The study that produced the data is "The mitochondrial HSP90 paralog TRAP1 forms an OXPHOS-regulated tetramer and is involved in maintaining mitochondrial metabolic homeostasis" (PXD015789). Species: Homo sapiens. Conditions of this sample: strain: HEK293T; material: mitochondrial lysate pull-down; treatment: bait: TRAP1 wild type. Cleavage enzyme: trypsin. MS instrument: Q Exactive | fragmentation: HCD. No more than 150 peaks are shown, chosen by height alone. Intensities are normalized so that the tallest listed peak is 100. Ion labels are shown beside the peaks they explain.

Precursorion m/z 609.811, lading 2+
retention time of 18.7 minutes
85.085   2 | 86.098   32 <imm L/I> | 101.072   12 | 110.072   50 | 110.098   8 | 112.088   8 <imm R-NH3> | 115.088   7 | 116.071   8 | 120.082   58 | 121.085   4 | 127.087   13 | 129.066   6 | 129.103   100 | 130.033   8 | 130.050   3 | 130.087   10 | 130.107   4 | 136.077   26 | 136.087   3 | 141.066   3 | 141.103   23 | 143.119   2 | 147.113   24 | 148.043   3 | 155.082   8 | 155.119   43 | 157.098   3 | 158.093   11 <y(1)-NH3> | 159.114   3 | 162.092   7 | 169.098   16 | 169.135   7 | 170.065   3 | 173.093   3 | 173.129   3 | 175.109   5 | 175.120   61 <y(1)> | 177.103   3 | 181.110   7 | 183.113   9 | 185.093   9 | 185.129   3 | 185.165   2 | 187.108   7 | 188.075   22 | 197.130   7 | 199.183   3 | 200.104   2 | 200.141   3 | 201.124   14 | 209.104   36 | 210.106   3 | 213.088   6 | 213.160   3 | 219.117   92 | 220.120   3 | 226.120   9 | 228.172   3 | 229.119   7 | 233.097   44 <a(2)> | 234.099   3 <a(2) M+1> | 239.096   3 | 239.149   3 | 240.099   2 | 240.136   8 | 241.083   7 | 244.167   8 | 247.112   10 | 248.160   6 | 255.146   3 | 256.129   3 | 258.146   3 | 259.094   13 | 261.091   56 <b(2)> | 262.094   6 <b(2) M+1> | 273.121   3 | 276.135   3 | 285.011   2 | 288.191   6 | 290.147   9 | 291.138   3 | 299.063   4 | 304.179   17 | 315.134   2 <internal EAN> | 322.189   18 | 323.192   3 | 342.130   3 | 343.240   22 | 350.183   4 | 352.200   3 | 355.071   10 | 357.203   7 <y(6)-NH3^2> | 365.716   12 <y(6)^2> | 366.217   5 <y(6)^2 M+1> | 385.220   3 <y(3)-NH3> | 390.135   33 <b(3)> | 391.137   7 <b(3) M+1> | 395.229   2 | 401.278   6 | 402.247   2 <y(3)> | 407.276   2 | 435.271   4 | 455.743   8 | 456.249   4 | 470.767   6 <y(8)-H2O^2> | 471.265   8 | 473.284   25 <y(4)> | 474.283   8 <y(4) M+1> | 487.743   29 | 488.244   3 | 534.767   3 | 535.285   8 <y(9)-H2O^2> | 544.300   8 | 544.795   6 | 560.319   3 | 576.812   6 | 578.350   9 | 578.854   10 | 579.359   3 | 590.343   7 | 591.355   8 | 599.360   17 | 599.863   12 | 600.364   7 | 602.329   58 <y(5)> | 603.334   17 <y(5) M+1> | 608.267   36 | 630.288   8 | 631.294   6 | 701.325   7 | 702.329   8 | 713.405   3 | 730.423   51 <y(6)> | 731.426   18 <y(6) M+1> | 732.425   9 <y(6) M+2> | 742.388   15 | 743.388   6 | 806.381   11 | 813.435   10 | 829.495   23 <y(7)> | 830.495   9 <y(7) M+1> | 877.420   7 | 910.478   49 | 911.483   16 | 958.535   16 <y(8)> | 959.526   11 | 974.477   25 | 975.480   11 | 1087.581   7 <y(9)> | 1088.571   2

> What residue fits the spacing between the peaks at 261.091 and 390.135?
The gap equals 129.044 and corresponds to glutamate (E), which has a residue mass of 129.043.

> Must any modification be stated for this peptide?
No modification to report.

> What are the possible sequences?
MEEVKEANIR
Probability: 0.99

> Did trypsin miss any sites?
The count is 1, after K5.

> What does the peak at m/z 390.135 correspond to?
m/z 390.135: b(3), the first 3 residues (MEE), charge 1+.

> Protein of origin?
Poly [ADP-ribose] polymerase 1 (PARP1, P09874), residues 443 to 452.